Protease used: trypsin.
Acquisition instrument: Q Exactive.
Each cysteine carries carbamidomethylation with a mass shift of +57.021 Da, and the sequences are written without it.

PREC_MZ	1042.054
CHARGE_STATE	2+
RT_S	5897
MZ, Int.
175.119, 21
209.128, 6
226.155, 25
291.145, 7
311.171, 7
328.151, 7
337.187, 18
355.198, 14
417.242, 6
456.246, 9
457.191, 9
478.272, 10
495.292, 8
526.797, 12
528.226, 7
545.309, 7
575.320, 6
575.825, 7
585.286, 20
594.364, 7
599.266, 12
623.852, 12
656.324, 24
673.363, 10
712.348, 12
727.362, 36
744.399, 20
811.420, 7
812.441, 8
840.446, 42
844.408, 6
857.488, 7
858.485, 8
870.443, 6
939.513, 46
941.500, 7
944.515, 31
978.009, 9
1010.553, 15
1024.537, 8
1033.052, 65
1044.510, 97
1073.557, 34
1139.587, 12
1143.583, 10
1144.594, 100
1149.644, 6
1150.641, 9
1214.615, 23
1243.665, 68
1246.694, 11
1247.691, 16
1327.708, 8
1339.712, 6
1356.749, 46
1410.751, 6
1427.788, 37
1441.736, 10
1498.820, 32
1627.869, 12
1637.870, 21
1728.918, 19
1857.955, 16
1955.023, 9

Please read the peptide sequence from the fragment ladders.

Precursor m/z 1042.054, charge 2+, neutral mass 2082.093 Da.

y ladder (C-terminus first), start = water + proton (19.018):
y1 175.119: +156.101 = R
y3 417.242: +242.123 = possibly E + L/I, or K + N
y4 545.309: +128.067 = Q
y5 673.363: +128.054 = Q
y6 744.399: +71.036 = A
y7 857.488: +113.089 = L/I
y8 944.515: +87.027 = S
y9 1073.557: +129.042 = E
y10 1144.594: +71.037 = A
y11 1243.665: +99.071 = V
y12 1356.749: +113.084 = L/I
y13 1427.788: +71.039 = A
y14 1498.820: +71.032 = A
y15 1627.869: +129.049 = E
y16 1728.918: +101.049 = T
y17 1857.955: +129.037 = E
y18 1955.023: +97.068 = P
Going from the last y ion to the whole peptide (MH+): 128.08 = K

b series, reading in from the N-terminus, initial value a proton (1.007):
b2 226.155: +225.148 = possibly K + P
b3 355.198: +129.043 = E
b4 456.246: +101.048 = T
b5 585.286: +129.040 = E
b6 656.324: +71.038 = A
b7 727.362: +71.038 = A
b8 840.446: +113.084 = L/I
b9 939.513: +99.067 = V
b10 1010.553: +71.040 = A
b11 1139.587: +129.034 = E
b13 1339.712: +200.125 = possibly L/I + S, or T + V
b14 1410.751: +71.039 = A

Together the steps give KPETEAALVAESLAQQ[gap 242.123]R, with each open stretch written as its mass. Any L could be I.

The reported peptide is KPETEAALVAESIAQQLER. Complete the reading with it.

242.123: LE, 242.127 by calculation
The peptide's calculated mass is 2082.096 Da.

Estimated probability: 99%
Explained peaks: 175.119: y1; 417.242: y3; 545.309: y4; 673.363: y5; 744.399: y6; 857.488: y7; 944.515: y8; 1073.557: y9; 1144.594: y10; 1243.665: y11; 1356.749: y12; 1427.788: y13; 1498.820: y14; 1627.869: y15; 1728.918: y16; 1857.955: y17; 1955.023: y18; 978.009: y18(2+); 226.155: b2; 355.198: b3; 456.246: b4; 585.286: b5; 656.324: b6; 727.362: b7; 840.446: b8; 939.513: b9; 1010.553: b10; 1139.587: b11; 1339.712: b13; 1410.751: b14; 209.128: b2-NH3; 337.187: b3-H2O; 1033.052: p-H2O(2+); 328.151: int PET; 457.191: int PETE; 528.226: int PETEA; 599.266: int PETEAA